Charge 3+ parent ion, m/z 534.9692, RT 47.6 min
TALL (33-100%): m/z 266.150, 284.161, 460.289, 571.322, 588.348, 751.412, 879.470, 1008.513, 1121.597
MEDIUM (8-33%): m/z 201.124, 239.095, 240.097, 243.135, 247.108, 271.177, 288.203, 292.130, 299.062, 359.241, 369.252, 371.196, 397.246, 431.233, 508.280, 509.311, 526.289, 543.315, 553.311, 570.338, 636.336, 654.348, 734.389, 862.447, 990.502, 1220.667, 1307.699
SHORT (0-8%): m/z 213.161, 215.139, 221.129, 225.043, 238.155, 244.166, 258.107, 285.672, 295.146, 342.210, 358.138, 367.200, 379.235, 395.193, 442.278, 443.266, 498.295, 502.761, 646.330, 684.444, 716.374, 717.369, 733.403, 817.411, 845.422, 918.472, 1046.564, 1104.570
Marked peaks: y2 288.203, y3 359.241, y4 460.289, y5 588.348, y6 751.412, y7 879.470, y8 1008.513, y9 1121.597, y10 1220.667, y11 1307.699, y11^2+ 654.348, y2-NH3 271.177, y4-H2O 442.278, y4-NH3 443.266, y5-H2O 570.338, y5-NH3 571.322, y5-H2O^2+ 285.672, y6-H2O 733.403, y6-NH3 734.389, y6-H2O^2+ 367.200, y7-NH3 862.447, y7-H2O^2+ 431.233, y8-H2O 990.502, y9-NH3 1104.570, internal-VL 213.161, internal-LE-CO 215.139, internal-EQ-H2O 240.097, internal-LE 243.135, internal-EQ 258.107, internal-VPS-H2O 266.150, internal-VPS 284.161, internal-QY 292.130, internal-LEQ 371.196, internal-PSVL 397.246, internal-PSVLE 526.289
Leading candidate: VVPSVLEQYQTALR (prob. 99%)
Molecular formula: C72H119N19O22
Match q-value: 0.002
Neutral mass: 1601.886 Da
Termini: one end was not made by the enzyme

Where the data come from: Species of origin: Galleria mellonella. Digestion: trypsin. Run on Q Exactive HF.